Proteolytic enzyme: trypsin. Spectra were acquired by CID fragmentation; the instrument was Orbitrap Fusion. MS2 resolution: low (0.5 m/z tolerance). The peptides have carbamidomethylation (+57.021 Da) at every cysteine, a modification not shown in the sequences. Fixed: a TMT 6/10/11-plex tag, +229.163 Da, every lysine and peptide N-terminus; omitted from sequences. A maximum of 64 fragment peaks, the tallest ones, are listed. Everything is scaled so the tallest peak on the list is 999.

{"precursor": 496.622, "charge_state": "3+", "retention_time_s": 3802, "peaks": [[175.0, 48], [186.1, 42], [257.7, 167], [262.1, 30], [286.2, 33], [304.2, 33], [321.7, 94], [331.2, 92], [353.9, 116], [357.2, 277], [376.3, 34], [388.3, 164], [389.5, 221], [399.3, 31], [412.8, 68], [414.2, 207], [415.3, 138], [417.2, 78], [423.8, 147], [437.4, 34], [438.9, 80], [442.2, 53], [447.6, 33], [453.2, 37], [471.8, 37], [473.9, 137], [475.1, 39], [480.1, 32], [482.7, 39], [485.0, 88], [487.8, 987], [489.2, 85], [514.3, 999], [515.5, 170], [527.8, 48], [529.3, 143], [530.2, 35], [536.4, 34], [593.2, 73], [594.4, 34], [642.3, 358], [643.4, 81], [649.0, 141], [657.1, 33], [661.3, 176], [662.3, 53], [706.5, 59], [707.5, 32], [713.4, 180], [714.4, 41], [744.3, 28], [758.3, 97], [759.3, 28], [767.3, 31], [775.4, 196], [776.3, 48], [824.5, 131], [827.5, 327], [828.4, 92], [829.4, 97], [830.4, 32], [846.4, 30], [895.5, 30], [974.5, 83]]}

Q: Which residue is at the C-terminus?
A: R (arginine).

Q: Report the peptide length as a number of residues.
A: The peptide has 11 residues.

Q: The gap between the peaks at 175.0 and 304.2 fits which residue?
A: Spacing 129.2 -> glutamate (E), residue mass 129.0.

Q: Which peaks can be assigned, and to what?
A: 175.0 [y1+], 304.2 [y2+], 417.2 [y3+], 514.3 [y4+], 257.7 [y4++], 661.3 [y5+], 331.2 [y5++], 775.4 [y6+], 388.3 [y6++], 846.4 [y7+], 423.8 [y7++], 480.1 [y8++], 529.3 [b3+], 642.3 [b4+], 321.7 [b4++], 713.4 [b5+], 357.2 [b5++], 827.5 [b6+], 414.2 [b6++], 974.5 [b7+], 487.8 [b7++], 536.4 [b8++], 286.2 [y2-H2O+], 399.3 [y3-H2O+], 758.3 [y6-NH3+], 829.4 [y7-NH3+], 515.5 [y4+ 13C], 530.2 [b3+ 13C], 643.4 [b4+ 13C], 662.3 [y5+ 13C], 714.4 [b5+ 13C], 759.3 [y6-NH3+ 13C], 776.3 [y6+ 13C], 828.4 [b6+ 13C], 830.4 [y7-NH3+ 13C]

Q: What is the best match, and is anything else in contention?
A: {"VEALANFPIER": "confident"}

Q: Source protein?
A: Fumarate reductase iron-sulfur subunit (frdB, P0AC49), residues 91 to 101.

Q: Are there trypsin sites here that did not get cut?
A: Zero missed sites.

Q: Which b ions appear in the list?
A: b3, b4, b5, b6, b7 and b8.

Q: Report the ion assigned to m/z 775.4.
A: The signal at m/z 775.4 is annotated y6+: the last 6 residues (NFPIER), charge 1+.